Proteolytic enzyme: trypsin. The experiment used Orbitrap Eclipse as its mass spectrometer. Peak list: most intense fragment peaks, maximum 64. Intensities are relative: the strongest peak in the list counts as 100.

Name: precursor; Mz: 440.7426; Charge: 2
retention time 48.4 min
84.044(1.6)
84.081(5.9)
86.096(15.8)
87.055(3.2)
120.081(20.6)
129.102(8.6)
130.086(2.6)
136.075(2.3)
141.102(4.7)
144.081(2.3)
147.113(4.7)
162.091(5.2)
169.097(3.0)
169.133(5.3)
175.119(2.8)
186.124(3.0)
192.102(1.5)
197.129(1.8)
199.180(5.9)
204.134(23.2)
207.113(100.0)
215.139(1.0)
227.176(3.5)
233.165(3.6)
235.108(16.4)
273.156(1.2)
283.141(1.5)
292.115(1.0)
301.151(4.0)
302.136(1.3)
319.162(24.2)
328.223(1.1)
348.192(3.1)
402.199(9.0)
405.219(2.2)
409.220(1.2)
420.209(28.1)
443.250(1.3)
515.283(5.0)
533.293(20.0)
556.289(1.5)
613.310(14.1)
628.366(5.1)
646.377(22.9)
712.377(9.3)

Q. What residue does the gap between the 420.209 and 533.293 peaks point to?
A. The difference is 113.084, which corresponds to leucine or isoleucine (L/I), residue mass 113.084.

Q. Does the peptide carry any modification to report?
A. Yes, record deamidation on N6.

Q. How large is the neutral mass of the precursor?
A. The m/z less the proton mass (1.00728), all multiplied by 2, is 879.471 Da.

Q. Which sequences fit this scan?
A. SFLLTN[Deamidated]GK (confidence 0.99)

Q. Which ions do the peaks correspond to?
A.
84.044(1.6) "?"
84.081(5.9) "imm K-NH3"
86.096(15.8) "imm L/I"
87.055(3.2) "?"
120.081(20.6) "imm F"
129.102(8.6) "y1-H2O"
130.086(2.6) "y1-NH3"
136.075(2.3) "?"
141.102(4.7) "?"
144.081(2.3) "?"
147.113(4.7) "y1"
162.091(5.2) "?"
169.097(3.0) "?"
169.133(5.3) "?"
175.119(2.8) "?"
186.124(3.0) "y2-H2O"
192.102(1.5) "?"
197.129(1.8) "internal LT-H2O"
199.180(5.9) "internal LL-CO"
204.134(23.2) "y2"
207.113(100.0) "a2"
215.139(1.0) "internal LT"
227.176(3.5) "internal LL"
233.165(3.6) "?"
235.108(16.4) "b2"
273.156(1.2) "?"
283.141(1.5) "?"
292.115(1.0) "?"
301.151(4.0) "y3-H2O"
302.136(1.3) "y3-NH3"
319.162(24.2) "y3"
328.223(1.1) "internal LLT"
348.192(3.1) "b3"
402.199(9.0) "y4-H2O"
405.219(2.2) "?"
409.220(1.2) "?"
420.209(28.1) "y4"
443.250(1.3) "internal LLTN[Deamidated]"
515.283(5.0) "y5-H2O"
533.293(20.0) "y5"
556.289(1.5) "?"
613.310(14.1) "?"
628.366(5.1) "y6-H2O"
646.377(22.9) "y6"
712.377(9.3) "?"